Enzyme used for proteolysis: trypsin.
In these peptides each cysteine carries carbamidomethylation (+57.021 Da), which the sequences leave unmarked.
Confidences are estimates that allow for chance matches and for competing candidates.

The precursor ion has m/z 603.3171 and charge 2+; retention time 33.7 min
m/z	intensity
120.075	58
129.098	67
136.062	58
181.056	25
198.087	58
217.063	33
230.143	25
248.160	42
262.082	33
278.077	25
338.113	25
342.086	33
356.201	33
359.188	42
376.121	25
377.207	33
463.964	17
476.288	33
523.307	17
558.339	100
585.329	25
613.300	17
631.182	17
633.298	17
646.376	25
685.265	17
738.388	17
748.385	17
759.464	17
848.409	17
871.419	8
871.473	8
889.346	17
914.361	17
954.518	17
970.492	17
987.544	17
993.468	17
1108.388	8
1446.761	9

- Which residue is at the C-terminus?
  K, that is, lysine.

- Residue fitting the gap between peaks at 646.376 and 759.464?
  The gap equals 113.088 and corresponds to leucine or isoleucine (L/I), which has a residue mass of 113.084.

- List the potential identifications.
  M(+15.99)NNALGLVETK, probability 99%

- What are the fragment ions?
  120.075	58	n/a
129.098	67	n/a
136.062	58	n/a
181.056	25	n/a
198.087	58	b2-CH4SO
217.063	33	n/a
230.143	25	y2-H2O
248.160	42	y2
262.082	33	b2
278.077	25	n/a
338.113	25	n/a
342.086	33	n/a
356.201	33	n/a
359.188	42	y3-H2O
376.121	25	b3
377.207	33	y3
463.964	17	n/a
476.288	33	y4
523.307	17	n/a
558.339	100	n/a
585.329	25	n/a
613.300	17	n/a
631.182	17	n/a
633.298	17	n/a
646.376	25	y6
685.265	17	n/a
738.388	17	n/a
748.385	17	n/a
759.464	17	y7
848.409	17	n/a
871.419	8	n/a
871.473	8	n/a
889.346	17	n/a
914.361	17	n/a
954.518	17	n/a
970.492	17	n/a
987.544	17	n/a
993.468	17	n/a
1108.388	8	n/a
1446.761	9	n/a

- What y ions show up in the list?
  y2, y3, y4, y6 and y7.

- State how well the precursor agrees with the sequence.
  Using the theoretical m/z of 603.3134, one obtains an error of +6.2 ppm.

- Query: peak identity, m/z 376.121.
  Assignment for m/z 376.121: b3, i.e. the first 3 residues (MNN), charge 1+.